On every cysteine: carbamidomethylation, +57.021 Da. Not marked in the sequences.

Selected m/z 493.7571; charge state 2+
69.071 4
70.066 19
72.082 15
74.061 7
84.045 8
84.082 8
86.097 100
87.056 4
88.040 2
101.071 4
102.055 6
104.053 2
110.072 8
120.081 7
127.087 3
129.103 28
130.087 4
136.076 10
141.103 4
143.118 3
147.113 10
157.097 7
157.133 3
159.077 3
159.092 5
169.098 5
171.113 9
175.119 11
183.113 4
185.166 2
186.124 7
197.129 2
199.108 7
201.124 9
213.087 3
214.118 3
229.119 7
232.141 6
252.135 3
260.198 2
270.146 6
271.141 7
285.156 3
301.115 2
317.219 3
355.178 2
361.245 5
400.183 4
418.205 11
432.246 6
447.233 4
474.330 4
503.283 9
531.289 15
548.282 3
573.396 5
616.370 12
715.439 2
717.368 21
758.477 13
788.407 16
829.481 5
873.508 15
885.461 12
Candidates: {"TPAWLGEGR": "almost certain"}
Mods: none | Monoisotopic mass: 985.4981 Da | Bonds covered: 7 of 8 | Source protein: Glycerol-3-phosphate dehydrogenase (glpA, A0A7H8UEX6) | Position in protein: 419-427 | Measured neutral mass: 985.500 Da
Marked peaks:
ion	m/z
imm. L/I	86.097
y6	717.368
imm. P	70.066
y7	788.407
y5	531.289
y8	885.461
y1	175.119
y4	418.205
a2	171.113
imm. E-H2O	84.045
b2	199.108
a1	74.061
imm. E	102.055
b3	270.146
y2	232.141
int. PA	169.098
imm. W	159.092
int. PA-CO	141.103
b3-H2O	252.135
int. PAW	355.178

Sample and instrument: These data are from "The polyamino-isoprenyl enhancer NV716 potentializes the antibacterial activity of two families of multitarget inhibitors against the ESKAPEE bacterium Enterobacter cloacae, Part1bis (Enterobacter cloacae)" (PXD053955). Species: Enterobacter cloacae. The peptides come from proteins digested with trypsin. Analysis was carried out on Q Exactive Plus. Charge deconvolution was applied to those fragments whose charge was readable.